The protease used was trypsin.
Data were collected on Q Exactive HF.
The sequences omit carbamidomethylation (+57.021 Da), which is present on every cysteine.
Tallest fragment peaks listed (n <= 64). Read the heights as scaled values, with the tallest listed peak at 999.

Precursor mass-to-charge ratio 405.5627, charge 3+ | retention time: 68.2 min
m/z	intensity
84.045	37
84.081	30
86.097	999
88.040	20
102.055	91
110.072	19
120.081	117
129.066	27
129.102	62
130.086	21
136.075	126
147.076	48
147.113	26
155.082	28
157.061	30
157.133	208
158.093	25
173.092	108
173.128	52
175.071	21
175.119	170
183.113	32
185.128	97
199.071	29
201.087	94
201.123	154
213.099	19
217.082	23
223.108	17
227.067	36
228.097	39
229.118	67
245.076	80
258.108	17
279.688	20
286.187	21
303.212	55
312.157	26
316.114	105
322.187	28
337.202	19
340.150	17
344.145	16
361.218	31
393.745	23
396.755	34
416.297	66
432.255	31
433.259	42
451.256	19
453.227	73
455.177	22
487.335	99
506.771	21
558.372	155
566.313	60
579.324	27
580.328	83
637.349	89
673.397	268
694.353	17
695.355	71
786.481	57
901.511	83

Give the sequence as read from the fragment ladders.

The precursor is at m/z 405.5627, its charge is 3+, and its neutral mass is 1213.666 Da.

From a start of water plus a proton (19.018), the y ions read from the C-terminal end:
y1 175.119: +156.101 = R
y2 303.212: +128.093 = K
y3 416.297: +113.085 = L/I
y4 487.335: +71.038 = A
y5 558.372: +71.037 = A
y6 673.397: +115.025 = D
y7 786.481: +113.084 = L/I
y8 901.511: +115.030 = D
The gap from the last y ion to the whole peptide (MH+) is 313.16, which corresponds to a gap, left open

Putting the steps together: <313.16>DLDAALKR. This is not a full sequence. L stands for leucine or isoleucine, which have the same mass.

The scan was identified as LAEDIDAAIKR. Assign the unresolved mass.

Gap 313.16 -> LAE (313.164)
Total: 1213.667 Da calculated, 1213.666 Da from the precursor.

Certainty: 0.99
Annotated peaks: 175.12 (y1 +R), 303.21 (y2 +K), 416.30 (y3 +I), 487.34 (y4 +A), 558.37 (y5 +A), 279.69 (y5^2+), 673.40 (y6 +D), 337.20 (y6^2+), 786.48 (y7 +I), 393.75 (y7^2+), 901.51 (y8 +D), 451.26 (y8^2+), 185.13 (b2 +LA), 158.09 (y1-17), 286.19 (y2-17), 506.77 (y9-18^2+), 157.13 (a2), 173.09 (internal AE-28), 201.09 (internal AE), 217.08 (internal ED-28), 227.07 (internal ED-18), 245.08 (internal ED), 258.11 (internal DAA), 316.11 (internal AED), 344.15 (internal DID), 84.05 (immonium E-18), 84.08 (immonium K-17), 86.10 (immonium L/I), 88.04 (immonium D), 102.06 (immonium E)
Looks chimeric with: LDFAVSR/2 at m/z 404.22, with 229.12 (b2), 361.22 (y3), 432.26 (y4), 579.32 (y5), 694.35 (y6)